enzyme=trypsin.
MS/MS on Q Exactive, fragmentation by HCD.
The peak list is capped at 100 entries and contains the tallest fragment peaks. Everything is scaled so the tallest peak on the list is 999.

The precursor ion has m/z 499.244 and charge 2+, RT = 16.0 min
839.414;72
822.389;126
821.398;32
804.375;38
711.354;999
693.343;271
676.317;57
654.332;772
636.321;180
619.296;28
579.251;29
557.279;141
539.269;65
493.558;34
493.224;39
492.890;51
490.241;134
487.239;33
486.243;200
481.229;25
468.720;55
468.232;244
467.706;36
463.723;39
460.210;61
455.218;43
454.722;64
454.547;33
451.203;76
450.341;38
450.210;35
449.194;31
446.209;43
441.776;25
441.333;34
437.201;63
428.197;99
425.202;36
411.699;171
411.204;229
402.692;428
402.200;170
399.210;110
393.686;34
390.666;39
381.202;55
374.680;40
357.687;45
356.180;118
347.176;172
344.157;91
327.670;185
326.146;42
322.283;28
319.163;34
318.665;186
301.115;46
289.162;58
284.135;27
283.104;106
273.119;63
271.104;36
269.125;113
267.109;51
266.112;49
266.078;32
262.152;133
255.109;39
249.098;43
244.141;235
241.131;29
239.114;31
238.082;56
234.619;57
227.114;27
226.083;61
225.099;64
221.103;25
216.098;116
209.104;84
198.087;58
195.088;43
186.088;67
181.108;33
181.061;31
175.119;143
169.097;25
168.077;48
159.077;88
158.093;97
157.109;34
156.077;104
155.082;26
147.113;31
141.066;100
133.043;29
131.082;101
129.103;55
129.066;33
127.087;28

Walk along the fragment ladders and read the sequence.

Precursor neutral mass is 996.473 Da (m/z 499.244, charge state 2+).

y series from the C-terminal end, starting value H2O + H+ (19.018):
y1 175.119: +156.101 = R
y2 262.152: +87.033 = S
y3 399.210: +137.058 = H
y4 486.243: +87.033 = S
y5 557.279: +71.036 = A
y6 654.332: +97.053 = P
y7 711.354: +57.022 = G
y8 839.414: +128.060 = Q
Interval from the last y ion to the full peptide (MH+): 158.07 = a gap that may be A + S, or G + T (this step gives no order)

b series, read from the N-terminus, starting from a proton (1.007):
b2 159.077: +158.070 = a gap that may be A + S, or G + T (this step gives no order)
b4 344.157: +185.080 = a gap that may be A + N, or G + Q (this step gives no order)

So far the sequence reads [158.070]QGPASHSR, with masses in place of the unread parts.

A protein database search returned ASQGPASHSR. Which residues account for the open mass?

158.070: AS, 158.069 by calculation
Its calculated mass is 996.474 Da, and the precursor gives 996.473.

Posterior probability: 0.99
Identified fragments: 127.09 [int. GP-CO], 131.08 [a2], 141.07 [b2-H2O], 155.08 [int. GP], 157.11 [y1-H2O], 158.09 [y1-NH3], 159.08 [b2], 169.10 [int. PA], 175.12 [y1], 186.09 [int. QG], 198.09 [int. SQ-H2O], 216.10 [int. SQ], 225.10 [int. SH], 244.14 [y2-H2O], 255.11 [int. SQG-H2O], 262.15 [y2], 269.13 [b3-H2O], 273.12 [int. SQG], 318.67 [y6-H2O++], 326.15 [b4-H2O], 327.67 [y6++], 344.16 [b4], 347.18 [y7-H2O++], 356.18 [y7++], 381.20 [y3-H2O], 399.21 [y3], 411.20 [y8-H2O++], 411.70 [y8-NH3++], 454.72 [y9-H2O++], 455.22 [y9-NH3++], 463.72 [y9++], 468.23 [y4-H2O], 486.24 [y4], 490.24 [precursor-H2O++], 539.27 [y5-H2O], 557.28 [y5], 636.32 [y6-H2O], 654.33 [y6], 693.34 [y7-H2O], 711.35 [y7], 821.40 [y8-H2O], 822.39 [y8-NH3], 839.41 [y8]